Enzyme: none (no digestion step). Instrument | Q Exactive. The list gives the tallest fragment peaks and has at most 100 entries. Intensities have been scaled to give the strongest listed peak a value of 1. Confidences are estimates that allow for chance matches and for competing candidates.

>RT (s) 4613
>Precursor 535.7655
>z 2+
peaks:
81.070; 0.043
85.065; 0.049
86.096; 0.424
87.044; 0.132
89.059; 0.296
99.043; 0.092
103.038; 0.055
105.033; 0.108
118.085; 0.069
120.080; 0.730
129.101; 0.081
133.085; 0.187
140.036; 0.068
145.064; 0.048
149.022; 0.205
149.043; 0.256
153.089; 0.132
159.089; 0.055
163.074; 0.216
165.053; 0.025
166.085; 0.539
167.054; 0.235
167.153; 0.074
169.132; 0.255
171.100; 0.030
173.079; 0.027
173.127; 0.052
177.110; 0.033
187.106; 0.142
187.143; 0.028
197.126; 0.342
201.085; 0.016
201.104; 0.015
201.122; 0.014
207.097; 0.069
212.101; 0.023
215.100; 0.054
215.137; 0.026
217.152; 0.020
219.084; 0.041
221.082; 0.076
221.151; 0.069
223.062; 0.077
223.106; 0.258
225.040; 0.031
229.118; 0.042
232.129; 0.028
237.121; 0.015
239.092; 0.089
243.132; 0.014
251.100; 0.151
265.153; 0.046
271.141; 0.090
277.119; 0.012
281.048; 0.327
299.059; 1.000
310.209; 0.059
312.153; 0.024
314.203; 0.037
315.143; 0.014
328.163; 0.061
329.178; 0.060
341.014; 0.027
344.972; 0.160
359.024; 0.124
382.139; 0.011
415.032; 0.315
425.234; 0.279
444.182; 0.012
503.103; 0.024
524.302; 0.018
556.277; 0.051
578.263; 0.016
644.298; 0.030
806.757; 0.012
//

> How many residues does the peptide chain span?
Residue count: 9.

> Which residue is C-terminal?
Phenylalanine, i.e. F.

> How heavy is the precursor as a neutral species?
1069.516 Da [(m/z − 1.00728) × 2].

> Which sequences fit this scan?
SYMPVIDVF, very likely

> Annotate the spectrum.
166.085 -> y1+, 265.153 -> y2+, 251.100 -> b2+, 382.139 -> b3+, 578.263 -> b5+, 223.106 -> a2+, 310.209 -> int PVI, 328.163 -> int MPV, 425.234 -> int PVID, 524.302 -> int PVIDV, 86.096 -> Imm-L/I, 120.080 -> Imm-F